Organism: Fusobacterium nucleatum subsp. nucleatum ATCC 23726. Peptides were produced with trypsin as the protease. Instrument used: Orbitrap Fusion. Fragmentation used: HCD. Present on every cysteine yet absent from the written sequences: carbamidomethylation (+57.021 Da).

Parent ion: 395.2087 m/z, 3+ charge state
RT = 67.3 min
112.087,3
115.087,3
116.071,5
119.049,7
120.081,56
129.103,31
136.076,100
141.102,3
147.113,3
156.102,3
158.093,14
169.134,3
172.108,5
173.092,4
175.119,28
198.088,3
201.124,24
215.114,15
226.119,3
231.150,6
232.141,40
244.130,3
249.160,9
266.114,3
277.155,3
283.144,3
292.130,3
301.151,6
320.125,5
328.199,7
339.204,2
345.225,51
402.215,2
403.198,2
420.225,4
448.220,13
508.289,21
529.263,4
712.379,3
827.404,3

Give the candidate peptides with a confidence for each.
DIKN(+0.98)GFYLGR
Match probability: 0.98

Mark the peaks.
112.087 imm. R-17, 120.081 imm. F, 136.076 imm. Y, 158.093 y1-17, 175.119 y1, 201.124 a2, 215.114 y2-17, 232.141 y2, 244.130 internal KN(+0.98), 249.160 internal YL-28, 277.155 internal YL, 301.151 internal KN(+0.98)G, 320.125 internal N(+0.98)GF, 328.199 y3-17, 339.204 b3-18, 345.225 y3, 448.220 internal KN(+0.98)GF, 508.289 y4, 529.263 b5, 712.379 y6, 827.404 y7